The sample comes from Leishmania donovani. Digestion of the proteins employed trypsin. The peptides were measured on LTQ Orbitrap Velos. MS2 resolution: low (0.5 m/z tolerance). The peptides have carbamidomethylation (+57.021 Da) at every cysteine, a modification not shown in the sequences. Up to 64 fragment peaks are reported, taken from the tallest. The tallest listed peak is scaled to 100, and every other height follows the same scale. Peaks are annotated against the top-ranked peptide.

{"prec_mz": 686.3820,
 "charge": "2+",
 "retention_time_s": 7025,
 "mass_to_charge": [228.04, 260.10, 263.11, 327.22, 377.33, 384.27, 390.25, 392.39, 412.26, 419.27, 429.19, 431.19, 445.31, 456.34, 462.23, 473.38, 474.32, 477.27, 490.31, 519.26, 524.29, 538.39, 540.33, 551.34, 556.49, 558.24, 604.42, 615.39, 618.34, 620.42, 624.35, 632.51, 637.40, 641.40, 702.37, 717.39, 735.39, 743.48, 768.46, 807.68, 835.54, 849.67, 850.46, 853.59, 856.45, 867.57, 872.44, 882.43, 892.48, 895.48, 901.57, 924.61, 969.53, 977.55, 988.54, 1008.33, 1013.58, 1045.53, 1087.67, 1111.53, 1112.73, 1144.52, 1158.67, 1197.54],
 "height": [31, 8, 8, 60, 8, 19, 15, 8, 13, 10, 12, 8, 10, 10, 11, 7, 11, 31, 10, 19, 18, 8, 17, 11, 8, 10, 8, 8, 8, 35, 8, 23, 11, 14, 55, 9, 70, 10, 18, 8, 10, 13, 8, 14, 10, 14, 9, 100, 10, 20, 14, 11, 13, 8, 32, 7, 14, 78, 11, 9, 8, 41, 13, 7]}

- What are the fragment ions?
  y13-H2O++ at 620.42, y10 at 988.54, y6 at 632.51, y5 at 519.26, b4 at 384.27, y9 at 901.57, b9 at 853.59, b7 at 641.40, y12 at 1158.67, y11 at 1087.67, b10 at 924.61, b9-H2O at 835.54, b7-NH3 at 624.35, y4-NH3 at 431.19, y6-NH3 at 615.39, a13 at 1197.54

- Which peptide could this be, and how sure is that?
  NVAVSGLVLAEDGK
Certainty: 0.99

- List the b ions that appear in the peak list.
  b4, b7, b9 and b10.